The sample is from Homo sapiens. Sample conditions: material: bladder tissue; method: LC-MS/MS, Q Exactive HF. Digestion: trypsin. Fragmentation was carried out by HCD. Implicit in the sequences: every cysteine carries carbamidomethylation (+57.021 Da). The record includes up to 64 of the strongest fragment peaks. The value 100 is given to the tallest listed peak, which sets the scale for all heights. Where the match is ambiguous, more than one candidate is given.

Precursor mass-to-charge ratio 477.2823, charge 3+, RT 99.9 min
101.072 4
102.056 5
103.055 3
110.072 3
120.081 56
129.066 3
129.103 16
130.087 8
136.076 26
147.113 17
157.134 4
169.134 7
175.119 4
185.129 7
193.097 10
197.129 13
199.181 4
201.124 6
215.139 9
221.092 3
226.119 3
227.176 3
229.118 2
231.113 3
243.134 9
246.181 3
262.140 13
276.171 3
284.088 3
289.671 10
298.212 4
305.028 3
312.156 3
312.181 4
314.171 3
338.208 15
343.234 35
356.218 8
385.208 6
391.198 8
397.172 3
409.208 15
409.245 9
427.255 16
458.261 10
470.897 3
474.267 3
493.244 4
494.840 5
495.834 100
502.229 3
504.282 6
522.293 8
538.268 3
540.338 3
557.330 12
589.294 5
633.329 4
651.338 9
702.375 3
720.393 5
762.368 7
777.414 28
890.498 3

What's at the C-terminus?
K, lysine.

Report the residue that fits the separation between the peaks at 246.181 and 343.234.
Difference 97.053, in line with proline (P) (residue mass 97.053).

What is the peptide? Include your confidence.
  EILALIGYVDPVK (near certain)

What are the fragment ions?
147.113 -> y1 | 246.181 -> y2 | 343.234 -> y3 | 458.261 -> y4 | 557.330 -> y5 | 720.393 -> y6 | 777.414 -> y7 | 890.498 -> y8 | 243.134 -> b2 | 356.218 -> b3 | 427.255 -> b4 | 540.338 -> b5 | 129.103 -> y1-H2O | 130.087 -> y1-NH3 | 338.208 -> b3-H2O | 409.245 -> b4-H2O | 102.056 -> a1 | 215.139 -> a2 | 298.212 -> int. ILA | 312.156 -> int. VDP | 136.076 -> imm. Y

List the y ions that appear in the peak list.
y1, y2, y3, y4, y5, y6, y7 and y8.

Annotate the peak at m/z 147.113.
At m/z 147.113 the ion is y1, which denotes the last residue (K), charge 1+.